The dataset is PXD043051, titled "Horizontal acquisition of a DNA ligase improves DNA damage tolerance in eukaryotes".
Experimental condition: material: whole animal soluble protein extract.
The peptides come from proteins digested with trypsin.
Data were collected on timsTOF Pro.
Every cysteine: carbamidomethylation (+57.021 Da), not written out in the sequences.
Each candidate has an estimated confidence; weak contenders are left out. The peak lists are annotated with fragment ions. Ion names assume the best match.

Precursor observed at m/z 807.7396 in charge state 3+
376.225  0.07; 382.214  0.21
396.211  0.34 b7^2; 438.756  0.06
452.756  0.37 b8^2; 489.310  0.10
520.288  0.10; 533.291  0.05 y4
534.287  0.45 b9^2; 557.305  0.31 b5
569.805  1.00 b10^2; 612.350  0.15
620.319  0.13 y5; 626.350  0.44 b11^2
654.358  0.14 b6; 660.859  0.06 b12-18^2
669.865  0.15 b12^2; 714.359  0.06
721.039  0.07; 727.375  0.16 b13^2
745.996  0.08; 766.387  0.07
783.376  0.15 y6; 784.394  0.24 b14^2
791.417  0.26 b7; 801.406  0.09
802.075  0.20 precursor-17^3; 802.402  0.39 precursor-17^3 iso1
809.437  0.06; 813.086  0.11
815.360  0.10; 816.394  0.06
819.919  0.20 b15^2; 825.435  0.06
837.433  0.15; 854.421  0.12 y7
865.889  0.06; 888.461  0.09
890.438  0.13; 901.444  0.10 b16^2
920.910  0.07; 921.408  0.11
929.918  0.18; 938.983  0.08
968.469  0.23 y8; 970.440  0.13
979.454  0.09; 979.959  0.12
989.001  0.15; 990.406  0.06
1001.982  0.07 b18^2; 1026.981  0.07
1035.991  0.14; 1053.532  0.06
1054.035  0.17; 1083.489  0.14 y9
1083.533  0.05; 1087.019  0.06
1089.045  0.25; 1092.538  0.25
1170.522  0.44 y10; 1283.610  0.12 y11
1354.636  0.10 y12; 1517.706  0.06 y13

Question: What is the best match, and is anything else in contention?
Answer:
* RTEVAPHLYAISDNAYSNMLR, probability 99%

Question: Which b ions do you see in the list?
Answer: b5, b6, b7, b8, b9, b10, b11, b12, b13, b14, b15, b16 and b18.

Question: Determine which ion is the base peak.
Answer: The signal at m/z 569.805 corresponds to b10^2, namely the first 10 residues (RTEVAPHLYA), charge 2+.

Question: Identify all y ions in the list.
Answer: y4, y5, y6, y7, y8, y9, y10, y11, y12 and y13.